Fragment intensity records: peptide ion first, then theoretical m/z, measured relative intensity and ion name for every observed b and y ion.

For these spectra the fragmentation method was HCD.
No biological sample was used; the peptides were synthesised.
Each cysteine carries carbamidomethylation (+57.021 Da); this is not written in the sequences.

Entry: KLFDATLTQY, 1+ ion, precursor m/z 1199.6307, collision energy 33
242.19 9 b2
310.14 11 y2
389.25 33 b3
411.19 14 y3
504.28 70 b4
524.27 4 y4
575.32 60 b5
625.32 2 y5
676.37 81 b6
789.45 100 b7
890.50 61 b8
1018.56 43 b9

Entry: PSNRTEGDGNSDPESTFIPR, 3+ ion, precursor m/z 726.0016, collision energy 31
175.12 8 y1
185.09 5 b2
272.17 24 y2
385.26 7 y3
429.19 11 b8++
455.24 4 b4
457.70 3 b9++
473.75 44 y8++
514.72 15 b10++
532.32 14 y4
556.28 3 b5
558.24 6 b11++
615.75 47 b12++
633.37 18 y5
685.33 8 b6
720.40 51 y6
849.45 24 y7
857.37 13 b8
914.40 10 b9
946.50 100 y8
1028.44 9 b10
1039.97 5 y19++
1061.53 8 y9
1115.47 7 b11
1148.56 6 y10
1230.50 40 b12

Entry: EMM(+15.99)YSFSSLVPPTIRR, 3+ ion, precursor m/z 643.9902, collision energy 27
175.12 4 y1
261.09 2 b2
321.71 2 y5++
370.23 44 y6++
408.13 4 b3
419.77 5 y7++
476.31 3 y8++
519.82 9 y9++
563.34 27 y10++
571.19 1 b4
636.87 41 y11++
642.40 2 y5
680.39 100 y12++
739.46 10 y6
761.92 78 y13++
835.44 11 y14++
838.53 1 y7
900.96 1 y15++

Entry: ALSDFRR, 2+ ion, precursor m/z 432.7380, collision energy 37
175.12 100 y1
185.13 31 b2
297.16 12 y4++
331.22 2 y2
340.68 18 y5++
387.19 3 b4
397.22 28 y6++
478.29 17 y3
534.26 2 b5
593.32 4 y4
680.35 16 y5
690.36 3 b6
793.43 1 y6

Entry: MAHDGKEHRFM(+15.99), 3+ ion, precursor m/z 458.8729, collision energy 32
166.05 17 y1
203.08 12 b2
303.64 23 y4++
313.12 14 y2
340.14 16 b3
368.17 7 y5++
432.21 4 y6++
455.17 10 b4
460.72 39 y7++
469.22 35 y3
512.19 6 b5
518.24 65 y8++
531.75 5 b9++
586.77 100 y9++
606.28 64 y4
622.29 72 y10++
735.32 43 y5
920.44 32 y7
1035.47 28 y8

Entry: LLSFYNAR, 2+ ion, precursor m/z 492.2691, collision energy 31
175.12 13 y1
227.18 22 b2
314.21 3 b3
335.67 2 y5++
360.20 7 y3
461.28 4 b4
523.26 20 y4
670.33 13 y5
757.36 100 y6
870.45 14 y7

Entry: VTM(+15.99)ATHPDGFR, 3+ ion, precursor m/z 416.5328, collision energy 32
175.12 14 y1
201.12 9 b2
247.62 1 y4++
296.15 24 y5++
322.19 1 y2
348.16 1 b3
364.68 20 y6++
379.21 49 y3
415.20 9 y7++
435.19 1 b8++
450.72 17 y8++
494.24 19 y4
520.24 1 b5
524.24 15 y9++
537.24 2 b10++
591.29 100 y5
728.35 17 y6
829.40 10 y7
900.43 13 y8